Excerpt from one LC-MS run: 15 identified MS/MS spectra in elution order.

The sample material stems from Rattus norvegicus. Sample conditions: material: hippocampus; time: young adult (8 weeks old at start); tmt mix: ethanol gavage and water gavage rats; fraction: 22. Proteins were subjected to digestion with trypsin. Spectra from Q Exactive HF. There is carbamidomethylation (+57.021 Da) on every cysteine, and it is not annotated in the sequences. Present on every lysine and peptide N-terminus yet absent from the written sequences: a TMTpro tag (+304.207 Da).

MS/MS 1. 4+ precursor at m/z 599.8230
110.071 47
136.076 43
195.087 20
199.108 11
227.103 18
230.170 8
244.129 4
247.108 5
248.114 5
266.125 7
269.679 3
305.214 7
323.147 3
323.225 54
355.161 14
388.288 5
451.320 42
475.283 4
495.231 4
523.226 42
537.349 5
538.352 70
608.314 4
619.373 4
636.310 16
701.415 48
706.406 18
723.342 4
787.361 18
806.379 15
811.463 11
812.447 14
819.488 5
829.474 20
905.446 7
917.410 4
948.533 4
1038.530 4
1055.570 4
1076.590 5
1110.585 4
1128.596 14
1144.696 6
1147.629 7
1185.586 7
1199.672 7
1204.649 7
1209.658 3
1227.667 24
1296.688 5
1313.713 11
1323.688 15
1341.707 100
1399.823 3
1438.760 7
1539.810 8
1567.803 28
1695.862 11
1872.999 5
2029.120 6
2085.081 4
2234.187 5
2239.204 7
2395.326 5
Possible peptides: {"HGAGAEISTVNPEQYSK": "high"}
Bond coverage: 8 of 16
Ions assigned: y1 at 451.320 | y2 at 538.352 | y2 2+ at 269.679 | y3 at 701.415 | y4 at 829.474 | y6 at 1055.570 | b9 at 1128.596 | b10 at 1227.667 | b11 at 1341.707 | b12 at 1438.760 | b13 at 1567.803 | b14 at 1695.862 | y4-H2O at 811.463 | y4-NH3 at 812.447 | b9-H2O at 1110.585 | b10-H2O at 1209.658 | b11-H2O at 1323.688 | a10 at 1199.672 | a11 at 1313.713 | a13 at 1539.810 | internal PE-CO at 199.108 | internal PE at 227.103 | internal PEQ at 355.161 | immonium H at 110.071 | immonium Y at 136.076 | whole tag at 305.214

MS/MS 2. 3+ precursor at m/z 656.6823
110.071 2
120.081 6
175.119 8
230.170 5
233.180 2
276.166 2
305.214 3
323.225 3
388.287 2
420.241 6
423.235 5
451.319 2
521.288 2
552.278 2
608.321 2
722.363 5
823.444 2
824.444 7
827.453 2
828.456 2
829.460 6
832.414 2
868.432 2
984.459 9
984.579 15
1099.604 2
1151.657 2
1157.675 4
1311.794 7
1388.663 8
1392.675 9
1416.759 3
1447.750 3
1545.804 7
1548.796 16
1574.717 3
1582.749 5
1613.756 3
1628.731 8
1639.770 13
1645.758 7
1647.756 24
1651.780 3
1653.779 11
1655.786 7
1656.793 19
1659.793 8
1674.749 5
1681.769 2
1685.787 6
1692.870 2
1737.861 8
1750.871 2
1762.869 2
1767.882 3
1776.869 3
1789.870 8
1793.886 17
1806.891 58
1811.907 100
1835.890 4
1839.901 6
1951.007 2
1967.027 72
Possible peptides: {"DTSNFDKEFTR": "high"}
Bond coverage: 10 of 10
Protein's organism: Rattus norvegicus
Ions assigned: y1 at 175.119 | y2 at 276.166 | y3 at 423.235 | y4 at 552.278 | y5 at 984.579 | y6 at 1099.604 | y9 at 1447.750 | y10 at 1548.796 | b1 at 420.241 | b2 at 521.288 | b3 at 608.321 | b4 at 722.363 | b6 at 984.459 | b7 at 1416.759 | b8 at 1545.804 | b9 at 1692.870 | internal FDKE at 824.444 | immonium F at 120.081 | whole tag at 305.214

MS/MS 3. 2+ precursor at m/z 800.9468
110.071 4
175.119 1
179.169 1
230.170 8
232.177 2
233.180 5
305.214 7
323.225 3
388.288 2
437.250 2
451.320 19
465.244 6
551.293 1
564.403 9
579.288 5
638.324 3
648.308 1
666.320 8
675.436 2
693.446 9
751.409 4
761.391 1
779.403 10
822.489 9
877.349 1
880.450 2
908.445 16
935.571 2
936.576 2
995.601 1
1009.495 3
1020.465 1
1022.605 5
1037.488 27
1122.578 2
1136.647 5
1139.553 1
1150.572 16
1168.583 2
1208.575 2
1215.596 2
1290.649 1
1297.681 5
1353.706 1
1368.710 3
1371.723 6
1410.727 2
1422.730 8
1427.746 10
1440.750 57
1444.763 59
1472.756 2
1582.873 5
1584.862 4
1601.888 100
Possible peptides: {"CNSLEEIK": "high"}
Bond coverage: 7 of 7
Ions assigned: y1 at 451.320 | y2 at 564.403 | y3 at 693.446 | y4 at 822.489 | y5 at 935.571 | y6 at 1022.605 | y7 at 1136.647 | b1 at 465.244 | b2 at 579.288 | b3 at 666.320 | b4 at 779.403 | b5 at 908.445 | b6 at 1037.488 | b7 at 1150.572 | y3-H2O at 675.436 | b3-H2O at 648.308 | b4-H2O at 761.391 | b6-NH3 at 1020.465 | a1 at 437.250 | a2 at 551.293 | a3 at 638.324 | a4 at 751.409 | a5 at 880.450 | a6 at 1009.495 | a7 at 1122.578 | whole tag at 305.214

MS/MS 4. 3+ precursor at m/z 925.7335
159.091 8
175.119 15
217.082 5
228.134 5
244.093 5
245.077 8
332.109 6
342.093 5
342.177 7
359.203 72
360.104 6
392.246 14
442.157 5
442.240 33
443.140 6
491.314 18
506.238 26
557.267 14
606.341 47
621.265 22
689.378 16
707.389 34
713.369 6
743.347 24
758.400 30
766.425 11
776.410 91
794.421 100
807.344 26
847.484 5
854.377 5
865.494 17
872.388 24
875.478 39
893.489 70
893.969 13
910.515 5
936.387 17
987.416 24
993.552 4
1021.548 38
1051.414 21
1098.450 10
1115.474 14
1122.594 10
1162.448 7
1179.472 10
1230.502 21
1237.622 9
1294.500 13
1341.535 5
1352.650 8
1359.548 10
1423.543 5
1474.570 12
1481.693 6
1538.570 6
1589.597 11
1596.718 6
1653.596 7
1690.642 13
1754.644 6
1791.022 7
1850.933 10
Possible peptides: {"SVDTSVQTDDEDQDEWDM(+15.99)PSR": "high"}
Bond coverage: 19 of 20
Protein's organism: Rattus norvegicus
Ions assigned: y1 at 175.119 | y3 at 359.203 | y4 at 506.238 | y5 at 621.265 | y6 at 807.344 | y7 at 936.387 | y8 at 1051.414 | y9 at 1179.472 | y10 at 1294.500 | y11 at 1423.543 | y12 at 1538.570 | y13 at 1653.596 | y14 at 1754.644 | b1 at 392.246 | b2 at 491.314 | b3 at 606.341 | b4 at 707.389 | b5 at 794.421 | b6 at 893.489 | b7 at 1021.548 | b8 at 1122.594 | b9 at 1237.622 | b10 at 1352.650 | b11 at 1481.693 | b12 at 1596.718 | y3-NH3 at 342.177 | y4-CH4SO at 442.240 | y5-CH4SO at 557.267 | y6-CH4SO at 743.347 | y7-CH4SO at 872.388 | y8-CH4SO at 987.416 | y9-CH4SO at 1115.474 | y9-NH3 at 1162.448 | y10-CH4SO at 1230.502 | y11-CH4SO at 1359.548 | y12-CH4SO at 1474.570 | y13-CH4SO at 1589.597 | y14-CH4SO at 1690.642 | b4-H2O at 689.378 | b5-H2O at 776.410 | b6-H2O at 875.478 | a5 at 766.425 | a6 at 865.494 | a7 at 993.552 | internal DT at 217.082 | internal VQ at 228.134 | internal DQ at 244.093 | internal DE at 245.077 | internal TDD at 332.109 | internal DDE-H2O at 342.093 | internal DDE at 360.104 | immonium W at 159.091

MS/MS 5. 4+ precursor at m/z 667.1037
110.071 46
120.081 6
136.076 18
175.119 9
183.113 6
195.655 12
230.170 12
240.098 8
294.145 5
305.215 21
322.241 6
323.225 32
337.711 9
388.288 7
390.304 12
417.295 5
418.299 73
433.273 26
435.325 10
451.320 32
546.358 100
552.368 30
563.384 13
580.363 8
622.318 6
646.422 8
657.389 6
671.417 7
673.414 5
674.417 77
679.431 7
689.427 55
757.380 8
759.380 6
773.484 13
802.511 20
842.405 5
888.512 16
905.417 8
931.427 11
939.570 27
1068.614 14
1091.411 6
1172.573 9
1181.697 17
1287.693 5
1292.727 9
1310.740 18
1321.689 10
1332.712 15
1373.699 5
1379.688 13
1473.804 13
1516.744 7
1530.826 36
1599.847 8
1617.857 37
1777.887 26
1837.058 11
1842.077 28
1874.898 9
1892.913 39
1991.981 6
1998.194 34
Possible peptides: {"IQQVDCSGYELEHLHTK": "high"}
Bond coverage: 16 of 16
Protein's organism: Rattus norvegicus
Ions assigned: y1 at 451.320 | y2 at 552.368 | y3 at 689.427 | y4 at 802.511 | y5 at 939.570 | y6 at 1068.614 | y7 at 1181.697 | y8 at 1310.740 | y9 at 1473.804 | y10 at 1530.826 | y11 at 1617.857 | y12 at 1777.887 | y13 at 1892.913 | y14 at 1991.981 | b1 at 418.299 | b2 at 546.358 | b3 at 674.417 | b4 at 773.484 | b5 at 888.512 | y3-H2O at 671.417 | y8-H2O at 1292.727 | y11-H2O at 1599.847 | y13-H2O at 1874.898 | b3-NH3 at 657.389 | a1 at 390.304 | a3 at 646.422 | immonium H at 110.071 | immonium Y at 136.076 | whole tag at 305.215

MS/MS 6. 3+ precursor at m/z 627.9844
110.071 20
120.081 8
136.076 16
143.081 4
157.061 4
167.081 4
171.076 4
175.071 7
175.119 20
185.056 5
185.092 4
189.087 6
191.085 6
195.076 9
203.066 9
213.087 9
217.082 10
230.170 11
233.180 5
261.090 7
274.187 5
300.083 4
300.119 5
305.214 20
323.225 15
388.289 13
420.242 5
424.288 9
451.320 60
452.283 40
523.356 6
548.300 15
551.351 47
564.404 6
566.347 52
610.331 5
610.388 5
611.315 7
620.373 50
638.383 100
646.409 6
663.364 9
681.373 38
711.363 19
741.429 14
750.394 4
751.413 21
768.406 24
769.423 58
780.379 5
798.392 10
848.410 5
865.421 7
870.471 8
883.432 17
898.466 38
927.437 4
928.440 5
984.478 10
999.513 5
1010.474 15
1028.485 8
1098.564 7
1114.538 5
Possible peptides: {"FVSMETDSDDK": "high"}
Bond coverage: 10 of 10
Protein's organism: Rattus norvegicus
Ions assigned: y1 at 451.320 | y2 at 566.347 | y3 at 681.373 | y4 at 768.406 | y5 at 883.432 | y6 at 984.478 | b1 at 452.283 | b2 at 551.351 | b3 at 638.383 | b4 at 769.423 | b5 at 898.466 | b6 at 999.513 | b7 at 1114.538 | y3-H2O at 663.364 | y4-H2O at 750.394 | y5-H2O at 865.421 | b3-H2O at 620.373 | b4-H2O at 751.413 | a1 at 424.288 | a2 at 523.356 | a3 at 610.388 | a4 at 741.429 | a5 at 870.471 | internal DS-CO at 175.071 | internal DS-H2O at 185.056 | internal TD-CO at 189.087 | internal DS at 203.066 | internal TD at 217.082 | internal ME at 261.090 | immonium F at 120.081 | whole tag at 305.214

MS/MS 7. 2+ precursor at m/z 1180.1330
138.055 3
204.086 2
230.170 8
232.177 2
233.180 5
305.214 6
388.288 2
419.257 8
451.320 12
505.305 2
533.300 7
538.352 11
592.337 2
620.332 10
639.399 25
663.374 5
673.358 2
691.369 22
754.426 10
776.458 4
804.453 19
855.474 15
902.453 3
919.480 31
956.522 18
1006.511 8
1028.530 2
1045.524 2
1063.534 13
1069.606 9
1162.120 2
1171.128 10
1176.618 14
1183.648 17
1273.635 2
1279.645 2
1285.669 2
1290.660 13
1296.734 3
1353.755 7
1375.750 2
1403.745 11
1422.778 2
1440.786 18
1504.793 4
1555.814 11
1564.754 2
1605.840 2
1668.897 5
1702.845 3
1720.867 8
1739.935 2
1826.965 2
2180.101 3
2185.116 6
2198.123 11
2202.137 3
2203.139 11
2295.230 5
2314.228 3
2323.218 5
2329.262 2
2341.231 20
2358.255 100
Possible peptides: {"NNSAIDSGINLTTDTSK": "high"}
Bond coverage: 16 of 16
Protein's organism: Rattus norvegicus
Ions assigned: y1 at 451.320 | y2 at 538.352 | y3 at 639.399 | y4 at 754.426 | y5 at 855.474 | y6 at 956.522 | y7 at 1069.606 | y8 at 1183.648 | y9 at 1296.734 | y10 at 1353.755 | y11 at 1440.786 | y12 at 1555.814 | y13 at 1668.897 | y14 at 1739.935 | y15 at 1826.965 | b1 at 419.257 | b2 at 533.300 | b3 at 620.332 | b4 at 691.369 | b5 at 804.453 | b6 at 919.480 | b7 at 1006.511 | b8 at 1063.534 | b9 at 1176.618 | b10 at 1290.660 | b11 at 1403.745 | b12 at 1504.793 | b13 at 1605.840 | b14 at 1720.867 | y11-H2O at 1422.778 | b4-H2O at 673.358 | b6-NH3 at 902.453 | b8-H2O at 1045.524 | b10-NH3 at 1273.635 | b14-H2O at 1702.845 | a2 at 505.305 | a4 at 663.374 | a5 at 776.458 | a11 at 1375.750 | p-H2O 2+ at 1171.128 | whole tag at 305.214

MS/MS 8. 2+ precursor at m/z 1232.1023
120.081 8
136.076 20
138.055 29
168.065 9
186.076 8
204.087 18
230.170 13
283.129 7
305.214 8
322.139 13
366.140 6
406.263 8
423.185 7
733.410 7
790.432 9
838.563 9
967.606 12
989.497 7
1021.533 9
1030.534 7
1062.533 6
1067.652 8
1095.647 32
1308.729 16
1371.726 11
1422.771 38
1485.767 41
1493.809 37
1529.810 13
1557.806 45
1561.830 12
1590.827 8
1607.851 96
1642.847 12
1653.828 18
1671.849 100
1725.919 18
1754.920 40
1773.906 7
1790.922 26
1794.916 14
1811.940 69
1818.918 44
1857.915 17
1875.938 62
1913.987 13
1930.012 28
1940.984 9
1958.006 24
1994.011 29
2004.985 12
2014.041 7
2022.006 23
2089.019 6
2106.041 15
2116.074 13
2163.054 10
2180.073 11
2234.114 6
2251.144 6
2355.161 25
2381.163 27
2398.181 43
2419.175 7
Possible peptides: {"TKEEM(+15.99)ENANFGFTGYT": "high"}
Bond coverage: 9 of 15
Ions assigned: y2 at 283.129 | b1 at 406.263 | b2 at 838.563 | b3 at 967.606 | b8 at 1557.806 | b9 at 1671.849 | b10 at 1818.918 | b11 at 1875.938 | b13 2+ at 1062.533 | y3-H2O at 322.139 | y4-H2O at 423.185 | b6-CH4SO at 1308.729 | b7-CH4SO at 1422.771 | b8-CH4SO at 1493.809 | b9-CH4SO at 1607.851 | b9-H2O at 1653.828 | b10-CH4SO at 1754.920 | b11-CH4SO at 1811.940 | b11-H2O at 1857.915 | b12-H2O at 2004.985 | b13-H2O at 2106.041 | b14-H2O at 2163.054 | a8 at 1529.810 | a10 at 1790.922 | immonium F at 120.081 | immonium Y at 136.076 | whole tag at 305.214

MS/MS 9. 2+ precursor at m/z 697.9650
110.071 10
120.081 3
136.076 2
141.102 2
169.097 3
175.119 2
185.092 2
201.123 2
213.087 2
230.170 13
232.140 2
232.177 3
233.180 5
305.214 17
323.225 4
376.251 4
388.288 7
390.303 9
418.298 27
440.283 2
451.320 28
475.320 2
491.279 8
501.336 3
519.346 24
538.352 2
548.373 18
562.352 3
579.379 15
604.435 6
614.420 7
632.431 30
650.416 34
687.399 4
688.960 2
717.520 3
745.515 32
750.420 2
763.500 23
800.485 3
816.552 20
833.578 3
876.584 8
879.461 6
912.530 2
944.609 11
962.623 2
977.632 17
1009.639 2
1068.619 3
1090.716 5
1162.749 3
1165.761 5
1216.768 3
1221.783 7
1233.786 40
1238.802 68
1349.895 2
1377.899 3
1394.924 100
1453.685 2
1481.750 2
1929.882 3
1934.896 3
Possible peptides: {"LTIIAQK": "high"}
Bond coverage: 6 of 6
Ions assigned: y1 at 451.320 | y2 at 579.379 | y3 at 650.416 | y4 at 763.500 | y5 at 876.584 | y6 at 977.632 | b1 at 418.298 | b2 at 519.346 | b3 at 632.431 | b4 at 745.515 | b5 at 816.552 | b6 at 944.609 | y2-NH3 at 562.352 | b2-H2O at 501.336 | b3-H2O at 614.420 | a1 at 390.303 | a3 at 604.435 | a4 at 717.520 | p-H2O 2+ at 688.960 | p at 1394.924 | whole tag at 305.214

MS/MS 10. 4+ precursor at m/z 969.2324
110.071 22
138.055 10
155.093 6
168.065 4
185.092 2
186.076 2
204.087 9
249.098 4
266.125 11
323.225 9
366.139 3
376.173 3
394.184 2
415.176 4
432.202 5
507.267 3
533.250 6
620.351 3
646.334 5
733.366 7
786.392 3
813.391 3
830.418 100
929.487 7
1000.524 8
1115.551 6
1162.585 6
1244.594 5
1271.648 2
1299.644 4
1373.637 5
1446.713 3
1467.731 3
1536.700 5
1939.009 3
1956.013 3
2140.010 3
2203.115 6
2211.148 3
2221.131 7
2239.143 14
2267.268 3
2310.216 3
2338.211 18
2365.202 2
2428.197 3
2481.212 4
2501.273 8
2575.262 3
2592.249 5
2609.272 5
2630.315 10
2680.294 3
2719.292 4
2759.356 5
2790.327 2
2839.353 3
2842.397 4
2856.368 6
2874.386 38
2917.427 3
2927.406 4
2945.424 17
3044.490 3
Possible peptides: {"HQQLLDLAQDHFSSVSQVYEEDAVPSITPCR": "fairly high"}
Bond coverage: 12 of 30
Protein's organism: Rattus norvegicus
Ions assigned: y3 at 432.202 | y4 at 533.250 | y5 at 646.334 | y6 at 733.366 | y7 at 830.418 | y8 at 929.487 | y9 at 1000.524 | y10 at 1115.551 | y11 at 1244.594 | y12 at 1373.637 | y13 at 1536.700 | b17 at 2239.143 | b18 at 2338.211 | b19 at 2501.273 | b20 at 2630.315 | b21 at 2759.356 | b22 at 2874.386 | b23 at 2945.424 | b24 at 3044.490 | y3-NH3 at 415.176 | y7-NH3 at 813.391 | b17-H2O at 2221.131 | b22-H2O at 2856.368 | b23-H2O at 2927.406 | a17 at 2211.148 | a18 at 2310.216 | a23 at 2917.427 | internal PS at 185.092 | immonium H at 110.071

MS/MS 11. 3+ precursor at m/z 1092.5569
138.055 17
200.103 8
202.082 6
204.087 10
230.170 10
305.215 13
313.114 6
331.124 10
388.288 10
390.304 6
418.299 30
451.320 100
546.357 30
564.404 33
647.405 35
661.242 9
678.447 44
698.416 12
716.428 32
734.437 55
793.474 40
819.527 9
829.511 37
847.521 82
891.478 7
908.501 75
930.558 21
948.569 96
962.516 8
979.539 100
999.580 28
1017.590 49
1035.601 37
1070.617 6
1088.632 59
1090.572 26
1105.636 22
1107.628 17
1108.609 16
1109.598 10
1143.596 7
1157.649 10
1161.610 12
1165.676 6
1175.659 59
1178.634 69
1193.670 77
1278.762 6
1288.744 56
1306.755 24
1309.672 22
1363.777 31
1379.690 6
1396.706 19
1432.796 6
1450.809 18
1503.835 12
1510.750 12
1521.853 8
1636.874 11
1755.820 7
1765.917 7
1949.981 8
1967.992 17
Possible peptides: {"IQTSLTSASLGSADENSMAQADDNLK": "high"}
Bond coverage: 23 of 25
Protein's organism: Rattus norvegicus
Ions assigned: y1 at 451.320 | y2 at 564.404 | y3 at 678.447 | y4 at 793.474 | y5 at 908.501 | y6 at 979.539 | y8 at 1178.634 | y9 at 1309.672 | y10 at 1396.706 | y11 at 1510.750 | b1 at 418.299 | b2 at 546.357 | b3 at 647.405 | b4 at 734.437 | b5 at 847.521 | b6 at 948.569 | b7 at 1035.601 | b9 at 1193.670 | b10 at 1306.755 | b11 at 1363.777 | b12 at 1450.809 | b13 at 1521.853 | b14 at 1636.874 | b15 at 1765.917 | y5-NH3 at 891.478 | y6-NH3 at 962.516 | y7-NH3 at 1090.572 | y8-NH3 at 1161.610 | y10-NH3 at 1379.690 | b4-H2O at 716.428 | b5-H2O at 829.511 | b6-H2O at 930.558 | b7-H2O at 1017.590 | b8-H2O at 1088.632 | b9-H2O at 1175.659 | b10-H2O at 1288.744 | b12-H2O at 1432.796 | b13-H2O at 1503.835 | a1 at 390.304 | a5 at 819.527 | a9 at 1165.676 | a10 at 1278.762 | internal AQ at 200.103 | internal NS at 202.082 | internal ENS-H2O at 313.114 | internal ENS at 331.124 | whole tag at 305.215

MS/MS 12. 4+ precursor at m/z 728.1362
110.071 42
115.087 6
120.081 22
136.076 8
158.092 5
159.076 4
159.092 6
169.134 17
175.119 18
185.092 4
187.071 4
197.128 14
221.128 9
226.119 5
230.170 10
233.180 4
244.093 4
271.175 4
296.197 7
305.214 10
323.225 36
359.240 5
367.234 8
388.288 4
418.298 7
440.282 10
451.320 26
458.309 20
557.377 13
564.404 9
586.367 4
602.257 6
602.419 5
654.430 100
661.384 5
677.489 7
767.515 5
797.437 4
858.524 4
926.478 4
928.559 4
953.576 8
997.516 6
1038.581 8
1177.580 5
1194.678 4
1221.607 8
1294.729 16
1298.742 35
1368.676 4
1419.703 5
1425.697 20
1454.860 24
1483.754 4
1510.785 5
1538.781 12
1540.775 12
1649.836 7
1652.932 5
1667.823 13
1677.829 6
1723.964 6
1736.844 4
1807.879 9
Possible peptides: {"TFSHELSDFGLESTTGEIPVVAIR": "high"}
Bond coverage: 12 of 23
Protein's organism: Rattus norvegicus
Ions assigned: y1 at 175.119 | y3 at 359.240 | y4 at 458.309 | y5 at 557.377 | y6 at 654.430 | y7 at 767.515 | y9 at 953.576 | b8 at 1221.607 | b9 at 1368.676 | b10 at 1425.697 | b11 at 1538.781 | b12 at 1667.823 | y1-NH3 at 158.092 | y2-NH3 at 271.175 | b13-H2O at 1736.844 | a11 at 1510.785 | internal TG at 159.076 | internal PV-CO at 169.134 | internal GE at 187.071 | internal PV at 197.128 | internal PVV at 296.197 | internal PVVA at 367.234 | immonium H at 110.071 | immonium F at 120.081 | whole tag at 305.214

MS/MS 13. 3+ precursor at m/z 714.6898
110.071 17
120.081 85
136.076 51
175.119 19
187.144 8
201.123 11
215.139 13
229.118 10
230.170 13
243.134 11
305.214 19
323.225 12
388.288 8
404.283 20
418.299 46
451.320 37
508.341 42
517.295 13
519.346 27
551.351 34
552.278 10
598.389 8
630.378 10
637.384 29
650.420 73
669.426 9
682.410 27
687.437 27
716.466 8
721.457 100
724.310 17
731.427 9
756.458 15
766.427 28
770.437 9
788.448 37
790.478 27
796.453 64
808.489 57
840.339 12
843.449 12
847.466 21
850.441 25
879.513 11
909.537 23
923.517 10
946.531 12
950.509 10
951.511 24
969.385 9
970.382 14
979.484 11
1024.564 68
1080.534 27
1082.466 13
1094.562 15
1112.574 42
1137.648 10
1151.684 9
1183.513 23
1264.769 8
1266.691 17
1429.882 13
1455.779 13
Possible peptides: {"IPTACITIEDAEMMSR": "fairly high"}
Bond coverage: 5 of 15
Ions assigned: y1 at 175.119 | y6 at 724.310 | b1 at 418.299 | b4 at 687.437 | b5 at 847.466 | b3-H2O at 598.389 | b4-H2O at 669.426 | whole tag at 305.214

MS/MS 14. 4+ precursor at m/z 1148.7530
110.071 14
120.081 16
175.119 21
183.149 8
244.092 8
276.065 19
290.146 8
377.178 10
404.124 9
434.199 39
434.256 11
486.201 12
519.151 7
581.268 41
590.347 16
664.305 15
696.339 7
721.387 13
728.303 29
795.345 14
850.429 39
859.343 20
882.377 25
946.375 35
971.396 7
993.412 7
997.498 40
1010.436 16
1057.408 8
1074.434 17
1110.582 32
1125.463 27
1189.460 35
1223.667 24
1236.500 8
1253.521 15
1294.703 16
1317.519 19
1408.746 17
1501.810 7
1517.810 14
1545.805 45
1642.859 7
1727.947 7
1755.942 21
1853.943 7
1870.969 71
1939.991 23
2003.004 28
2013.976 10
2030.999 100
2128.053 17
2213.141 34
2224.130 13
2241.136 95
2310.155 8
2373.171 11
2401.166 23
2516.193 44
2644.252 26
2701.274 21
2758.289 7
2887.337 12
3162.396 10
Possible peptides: {"EGVMEFLLANHPLDCPICDQGGECDLQDQSMM(+15.99)FGSDR": "fairly high"}
Bond coverage: 34 of 36
Protein's organism: Rattus norvegicus
Ions assigned: y1 at 175.119 | y2 at 290.146 | y3 at 377.178 | y4 at 434.199 | y5 at 581.268 | y6 at 728.303 | y7 at 859.343 | y8 at 946.375 | y9 at 1074.434 | y10 at 1189.460 | y11 at 1317.519 | b1 at 434.256 | b3 at 590.347 | b4 at 721.387 | b5 at 850.429 | b6 at 997.498 | b7 at 1110.582 | b8 at 1223.667 | b9 at 1294.703 | b10 at 1408.746 | b11 at 1545.805 | b12 at 1642.859 | b13 at 1755.942 | b14 at 1870.969 | b15 at 2030.999 | b16 at 2128.053 | b17 at 2241.136 | b18 at 2401.166 | b19 at 2516.193 | b20 at 2644.252 | b21 at 2701.274 | b22 at 2758.289 | b23 at 2887.337 | b25 at 3162.396 | y6-CH4SO at 664.305 | y7-CH4SO at 795.345 | y8-CH4SO at 882.377 | y9-CH4SO at 1010.436 | y9-NH3 at 1057.408 | y10-CH4SO at 1125.463 | y11-CH4SO at 1253.521 | b14-NH3 at 1853.943 | b15-NH3 at 2013.976 | a11 at 1517.810 | a13 at 1727.947 | a15 at 2003.004 | a17 at 2213.141 | a18 at 2373.171 | internal DQ at 244.092 | internal DC at 276.065 | internal CDQ at 404.124 | internal PLDC at 486.201 | internal PLDCPI at 696.339 | immonium H at 110.071 | immonium F at 120.081

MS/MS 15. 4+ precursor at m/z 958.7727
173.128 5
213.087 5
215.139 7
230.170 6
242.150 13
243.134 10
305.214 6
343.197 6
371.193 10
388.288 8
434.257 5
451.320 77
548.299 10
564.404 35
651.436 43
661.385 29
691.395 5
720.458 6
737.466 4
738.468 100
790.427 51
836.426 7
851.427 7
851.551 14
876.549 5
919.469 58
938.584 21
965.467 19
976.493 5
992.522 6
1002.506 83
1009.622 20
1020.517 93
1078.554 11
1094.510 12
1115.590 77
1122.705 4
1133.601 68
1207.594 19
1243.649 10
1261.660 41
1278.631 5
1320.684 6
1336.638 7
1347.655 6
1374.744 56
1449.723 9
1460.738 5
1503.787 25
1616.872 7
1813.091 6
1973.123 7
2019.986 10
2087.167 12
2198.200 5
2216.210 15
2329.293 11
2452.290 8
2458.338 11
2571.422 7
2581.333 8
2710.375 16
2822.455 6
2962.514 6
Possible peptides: {"ENLEETLQLEIENCKEEIASISSLK": "high"}
Bond coverage: 24 of 24
Protein's organism: Rattus norvegicus
Ions assigned: y1 at 451.320 | y2 at 564.404 | y3 at 651.436 | y4 at 738.468 | y5 at 851.551 | y6 at 938.584 | y7 at 1009.622 | y8 at 1122.705 | y11 at 1813.091 | y12 at 1973.123 | y13 at 2087.167 | y14 at 2216.210 | y15 at 2329.293 | y16 at 2458.338 | y17 at 2571.422 | b1 at 434.257 | b2 at 548.299 | b3 at 661.385 | b4 at 790.427 | b5 at 919.469 | b6 at 1020.517 | b7 at 1133.601 | b8 at 1261.660 | b9 at 1374.744 | b10 at 1503.787 | b11 at 1616.872 | b14 at 2019.986 | b15 at 2452.290 | b16 at 2581.333 | b17 at 2710.375 | y4-H2O at 720.458 | y14-H2O at 2198.200 | b6-H2O at 1002.506 | b7-H2O at 1115.590 | b8-H2O at 1243.649 | a6 at 992.522 | internal TL at 215.139 | internal LQ at 242.150 | internal LE at 243.134 | internal TLQ at 343.197 | internal QLE at 371.193 | internal KEE at 691.395 | internal ENCK at 836.426 | internal CKEE at 851.427 | whole tag at 305.214